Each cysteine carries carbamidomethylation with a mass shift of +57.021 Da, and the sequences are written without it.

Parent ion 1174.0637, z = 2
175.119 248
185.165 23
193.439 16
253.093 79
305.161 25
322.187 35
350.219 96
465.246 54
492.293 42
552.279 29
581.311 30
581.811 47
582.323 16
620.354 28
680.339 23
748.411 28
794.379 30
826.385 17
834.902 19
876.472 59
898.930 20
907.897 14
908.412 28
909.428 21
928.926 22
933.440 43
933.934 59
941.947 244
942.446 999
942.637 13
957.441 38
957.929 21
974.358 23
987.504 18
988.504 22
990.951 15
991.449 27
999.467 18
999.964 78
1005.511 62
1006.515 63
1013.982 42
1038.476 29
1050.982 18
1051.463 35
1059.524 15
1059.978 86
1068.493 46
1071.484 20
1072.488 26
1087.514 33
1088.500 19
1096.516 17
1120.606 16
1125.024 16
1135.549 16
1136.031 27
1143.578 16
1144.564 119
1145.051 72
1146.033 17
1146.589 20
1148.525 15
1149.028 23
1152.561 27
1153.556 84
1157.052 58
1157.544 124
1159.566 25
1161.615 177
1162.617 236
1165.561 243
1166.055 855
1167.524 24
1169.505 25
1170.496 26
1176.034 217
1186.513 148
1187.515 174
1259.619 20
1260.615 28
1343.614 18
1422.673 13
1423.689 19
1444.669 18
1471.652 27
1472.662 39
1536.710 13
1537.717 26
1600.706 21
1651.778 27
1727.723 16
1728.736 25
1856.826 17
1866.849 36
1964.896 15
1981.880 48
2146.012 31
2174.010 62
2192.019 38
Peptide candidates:
#1 VIHDSQNNYDREQQQGLFR (99%)
Chemical formula: C99H151N33O34
Precursor mass error: +1.2 ppm
Bond coverage: 14 of 18
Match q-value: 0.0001
Measured neutral mass: 2346.113 Da
Order not fixed by the main ion series: V1-H3, N8-Y9, G16-L17
Ions assigned:
y1 175.119
a2 185.165
y2-NH3 305.161
y2 322.187
b3 350.219
b4 465.246
y4 492.293
b5 552.279
y9++ 581.311
y5 620.354
b6 680.339
y6 748.411
b7 794.379
y7 876.472
y15++ 941.947
y8-H2O 987.504
y8-H2O isotope 988.504
y16-NH3++ 990.951
y16-NH3++ isotope 991.449
y16++ 999.467
y8 1005.511
y8 isotope 1006.515
b9 1071.484
b9 isotope 1072.488
y9 1161.615
y9 isotope 1162.617
precursor-NH3++ 1165.561
b10 1186.513
b10 isotope 1187.515
y10-NH3 1259.619
y10-NH3 isotope 1260.615
y11-NH3 1422.673
b12 1471.652
b12 isotope 1472.662
y12-NH3 1536.710

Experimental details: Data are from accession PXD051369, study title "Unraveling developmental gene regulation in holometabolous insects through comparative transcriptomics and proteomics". The sample was obtained from Bombyx mori. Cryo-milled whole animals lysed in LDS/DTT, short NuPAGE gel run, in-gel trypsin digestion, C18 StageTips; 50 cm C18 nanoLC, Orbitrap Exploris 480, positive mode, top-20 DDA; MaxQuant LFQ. Conditions of this sample: material: whole animal; time: egg, freshly laid (white); stage: egg. Digestion was done with trypsin. The instrument in this experiment was Orbitrap Exploris 480; ions were fragmented by HCD.